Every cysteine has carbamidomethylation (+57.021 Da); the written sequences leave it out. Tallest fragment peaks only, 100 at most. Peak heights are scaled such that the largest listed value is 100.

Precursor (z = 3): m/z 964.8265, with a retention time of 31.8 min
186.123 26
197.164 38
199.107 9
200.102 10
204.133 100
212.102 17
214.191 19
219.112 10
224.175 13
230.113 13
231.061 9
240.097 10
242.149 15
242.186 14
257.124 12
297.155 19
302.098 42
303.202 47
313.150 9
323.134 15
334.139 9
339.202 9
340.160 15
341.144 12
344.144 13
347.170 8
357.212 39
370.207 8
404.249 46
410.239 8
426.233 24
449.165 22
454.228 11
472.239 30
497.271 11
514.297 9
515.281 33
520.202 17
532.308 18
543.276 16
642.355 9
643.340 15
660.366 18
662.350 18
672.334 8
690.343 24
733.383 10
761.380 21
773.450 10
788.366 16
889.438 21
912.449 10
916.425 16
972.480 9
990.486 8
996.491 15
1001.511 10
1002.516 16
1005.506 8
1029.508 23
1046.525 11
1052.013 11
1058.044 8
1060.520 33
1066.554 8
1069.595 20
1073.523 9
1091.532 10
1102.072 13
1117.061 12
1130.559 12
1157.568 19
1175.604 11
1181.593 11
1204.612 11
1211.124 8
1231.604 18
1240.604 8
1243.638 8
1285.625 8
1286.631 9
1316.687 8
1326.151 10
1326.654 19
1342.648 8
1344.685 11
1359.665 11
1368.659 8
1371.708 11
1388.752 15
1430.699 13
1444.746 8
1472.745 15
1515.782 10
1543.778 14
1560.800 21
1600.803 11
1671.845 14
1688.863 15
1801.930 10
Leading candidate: KIDDAFAQTTIQGDRYPAQIQQTVGK
Certainty: very strong, 99%
Share of listed intensity explained: 71%; Bond coverage: 20 of 25; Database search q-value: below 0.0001; Protein match: Aldo/keto reductase (Fjoh_0168, A5FNK4); Measured neutral mass: 2891.458 Da; Residues the ladder does not order: K1-I2, G13-D14, R15-Y16, P17-A18, G25-K26
Matched peaks: 204.133 -> y2, 303.202 -> y3, 404.249 -> y4, 532.308 -> y5, 660.366 -> y6, 773.450 -> y7, 1069.595 -> y10, 1388.752 -> y12, 1560.800 -> y14, 1688.863 -> y15, 1002.516 -> y18++, 1066.554 -> y19++, 1102.072 -> y20++, 1175.604 -> y21++, 1211.124 -> y22++, 1326.151 -> y24++, 242.186 -> b2, 357.212 -> b3, 472.239 -> b4, 543.276 -> b5, 690.343 -> b6, 761.380 -> b7, 889.438 -> b8, 990.486 -> b9, 1091.532 -> b10, 1204.612 -> b11, 912.449 -> b16++, 996.491 -> b18++, 1060.520 -> b19++, 1117.061 -> b20++, 186.123 -> y2-H2O, 514.297 -> y5-H2O, 515.281 -> y5-NH3, 642.355 -> y6-H2O, 643.340 -> y6-NH3, 1543.778 -> y14-NH3, 1671.845 -> y15-NH3, 1058.044 -> y19-NH3++, 224.175 -> b2-H2O, 339.202 -> b3-H2O, 454.228 -> b4-H2O, 672.334 -> b6-H2O, 972.480 -> b9-H2O, 1073.523 -> b10-H2O, 1052.013 -> b19-NH3++, 1286.631 -> b23-H2O++, 214.191 -> a2, 662.350 -> a6, 733.383 -> a7, 200.102 -> int AQ, 212.102 -> int QT-H2O, 219.112 -> int AF, 230.113 -> int QT, 231.061 -> int DD, 242.149 -> int IQ, 257.124 -> int QQ, 297.155 -> int PAQ, 302.098 -> int DDA, 334.139 -> int DAF, 344.144 -> int IDD, 347.170 -> int FAQ, 370.207 -> int QIQ, 410.239 -> int PAQI, 449.165 -> int DDAF, 1326.654 -> y24++ 13C

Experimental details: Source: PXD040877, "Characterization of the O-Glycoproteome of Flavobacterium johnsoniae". Sample from Flavobacterium johnsoniae UW101. The sample: strain: UW101; material: soluble fraction; extract: SDS-PAGE gel bands, trypsin digest. The protease here was trypsin. The experiment used Orbitrap Fusion Lumos as its mass spectrometer.